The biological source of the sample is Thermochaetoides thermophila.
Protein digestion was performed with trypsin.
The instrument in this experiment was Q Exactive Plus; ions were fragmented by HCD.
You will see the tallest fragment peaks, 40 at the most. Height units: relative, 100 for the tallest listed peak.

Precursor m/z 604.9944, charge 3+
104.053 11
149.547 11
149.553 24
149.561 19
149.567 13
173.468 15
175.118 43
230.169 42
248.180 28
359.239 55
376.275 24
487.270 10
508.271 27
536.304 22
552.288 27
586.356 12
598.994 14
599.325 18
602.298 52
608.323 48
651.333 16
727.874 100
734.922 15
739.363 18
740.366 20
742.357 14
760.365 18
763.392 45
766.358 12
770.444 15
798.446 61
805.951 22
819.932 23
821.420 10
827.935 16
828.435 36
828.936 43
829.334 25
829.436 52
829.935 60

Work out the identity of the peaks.
175.118 = y1 +R; 359.239 = y3 +AI; 798.446 = y8; 487.270 = b2 +(tmt)-QE; 602.298 = b3 +D; 760.365 = b5 +GT; 508.271 = b7 2+ +VR; 727.874 = b12 2+; 763.392 = b13 2+ +A; 819.932 = b14 2+ +I; 742.357 = b5-H2O; 598.994 = precursor-H2O 3+; 599.325 = precursor-NH3 3+; 230.169 = whole tag

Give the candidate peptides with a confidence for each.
{"(tmt)-QEDGTVRPGLGDAIR": 0.99}

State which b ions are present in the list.
b2, b3, b5, b7, b12, b13 and b14.